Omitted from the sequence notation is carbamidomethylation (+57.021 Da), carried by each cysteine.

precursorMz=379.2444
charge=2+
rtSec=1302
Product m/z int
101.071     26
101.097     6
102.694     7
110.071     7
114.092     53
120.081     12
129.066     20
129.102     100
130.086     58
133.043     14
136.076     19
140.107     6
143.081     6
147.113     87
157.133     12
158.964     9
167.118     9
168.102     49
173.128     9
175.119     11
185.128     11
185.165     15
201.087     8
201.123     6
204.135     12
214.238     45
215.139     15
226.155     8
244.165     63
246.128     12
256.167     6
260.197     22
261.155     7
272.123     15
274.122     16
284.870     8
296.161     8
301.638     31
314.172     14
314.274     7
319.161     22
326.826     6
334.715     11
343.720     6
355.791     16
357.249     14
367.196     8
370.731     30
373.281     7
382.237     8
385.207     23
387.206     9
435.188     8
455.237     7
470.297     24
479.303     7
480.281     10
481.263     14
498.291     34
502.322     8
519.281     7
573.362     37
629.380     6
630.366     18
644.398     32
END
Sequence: AIAELIK 85% / something unlisted 15%
PTMs: none
Chemical formula: C35H64N8O10
Calculated monoisotopic mass: 756.4745 Da
Neutral mass: 756.474 Da
Order not fixed by the main ion series: A1-I2
Fragment annotation: 129.102 = y1-H2O; 130.086 = y1-NH3; 147.113 = y1; 157.133 = a2; 167.118 = b2-H2O; 185.128 = b2; 256.167 = b3; 260.197 = y2; 296.161 = int(IAE-H2O); 314.172 = int(IAE); 367.196 = b4-H2O; 370.731 = parent-NH3^2+; 373.281 = y3; 385.207 = b4; 470.297 = a5; 480.281 = b5-H2O; 498.291 = b5; 502.322 = y4; 573.362 = y5

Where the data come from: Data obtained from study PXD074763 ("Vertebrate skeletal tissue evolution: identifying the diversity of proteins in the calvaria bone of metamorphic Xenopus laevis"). Organism(s): Xenopus laevis. Experimental condition: material: calvaria bone (frontoparietal); time: stage NF60 (metamorphic tadpole). Digestion enzyme: trypsin. The instrument was Q Exactive HF-X, and the fragmentation method was HCD.